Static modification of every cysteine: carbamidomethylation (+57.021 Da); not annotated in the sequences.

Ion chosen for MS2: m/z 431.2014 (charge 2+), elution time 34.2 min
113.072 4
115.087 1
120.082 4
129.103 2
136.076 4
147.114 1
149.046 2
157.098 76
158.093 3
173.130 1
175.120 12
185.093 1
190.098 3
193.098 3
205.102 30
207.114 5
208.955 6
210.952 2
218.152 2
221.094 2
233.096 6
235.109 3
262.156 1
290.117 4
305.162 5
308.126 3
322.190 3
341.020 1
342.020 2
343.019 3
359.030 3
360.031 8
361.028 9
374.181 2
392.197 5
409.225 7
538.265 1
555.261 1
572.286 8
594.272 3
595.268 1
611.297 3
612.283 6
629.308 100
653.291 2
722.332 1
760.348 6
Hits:
* TMGYSFR (confidence 0.99)
Modified residues: none | Elemental formula: C38H56N10O11S | Precursor mass error: +3.7 ppm | Intensity explained: 61% | Source protein: Fibroblast growth factor receptor-like 1 (FGFRL1, Q8N441) | Organism: Homo sapiens | Order not shown by the fragments: none
Assigned peaks: {"y1": 175.120, "y2": 322.190, "y3": 409.225, "y4": 572.286, "y5": 629.308, "y6": 760.348, "b2": 233.096, "b3": 290.117, "y1-NH3": 158.093, "y2-NH3": 305.162, "y3-NH3": 392.197, "y4-NH3": 555.261, "y5-H2O": 611.297, "y5-NH3": 612.283, "a2": 205.102, "internal-GY-CO": 193.098, "internal-SF-CO": 207.114, "internal-GY": 221.094, "internal-SF": 235.109, "internal-GYS": 308.126, "imm F": 120.082, "imm Y": 136.076}

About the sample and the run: The biological source of the sample is Homo sapiens. MS2 fragmentation method: HCD.